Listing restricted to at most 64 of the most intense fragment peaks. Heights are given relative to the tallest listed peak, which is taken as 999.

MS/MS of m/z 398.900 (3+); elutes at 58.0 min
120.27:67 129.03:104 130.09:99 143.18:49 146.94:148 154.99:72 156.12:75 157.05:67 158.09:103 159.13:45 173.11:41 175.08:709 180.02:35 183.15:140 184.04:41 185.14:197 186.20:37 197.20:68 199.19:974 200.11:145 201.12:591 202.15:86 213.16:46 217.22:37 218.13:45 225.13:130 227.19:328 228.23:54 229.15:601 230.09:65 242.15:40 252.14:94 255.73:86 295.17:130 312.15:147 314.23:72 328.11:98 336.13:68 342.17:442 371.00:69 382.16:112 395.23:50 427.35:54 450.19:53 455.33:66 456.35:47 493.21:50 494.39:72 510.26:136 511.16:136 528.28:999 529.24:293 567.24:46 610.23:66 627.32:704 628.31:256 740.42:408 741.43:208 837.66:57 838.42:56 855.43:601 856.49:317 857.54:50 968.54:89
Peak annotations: {"158.09": "y1-NH3", "175.08": "y1", "199.19": "a2", "227.19": "b2", "295.17": "y2-NH3", "312.15": "y2", "314.23": "y5 2+", "382.16": "y3-NH3", "455.33": "b4", "510.26": "y4-H2O", "511.16": "b9 2+ or y4-NH3", "528.28": "y4", "529.24": "y4 iso1", "627.32": "y5", "628.31": "y5 iso1", "740.42": "y6", "741.43": "y6 iso1", "855.43": "y7", "856.49": "y7 iso1", "968.54": "y8"}
Rank 1: ILLDLVESHR (0.99)
Modifications: none; Chemical formula: C53H91N15O16; Theoretical neutral mass: 1193.6768 Da; Matched intensity: 60%; Bonds covered: 7 of 9; From protein: 3-carboxy-cis,cis-muconate cycloisomerase (MSMEI_2541, I7G8W1); Location: 127-136; Order taken from the database: E7-S8

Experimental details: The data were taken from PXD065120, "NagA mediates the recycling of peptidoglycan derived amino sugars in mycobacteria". The specimen is from Mycolicibacterium smegmatis. Recorded for this sample: material: whole cells; medium: Middlebrook 7H9; time: mid-exponential phase (OD600 0.8); genotype: nagA deletion mutant. Proteins were subjected to digestion with trypsin. What were the spectra measured on? Orbitrap Fusion. The fragment scans are low resolution (about ±0.5 m/z).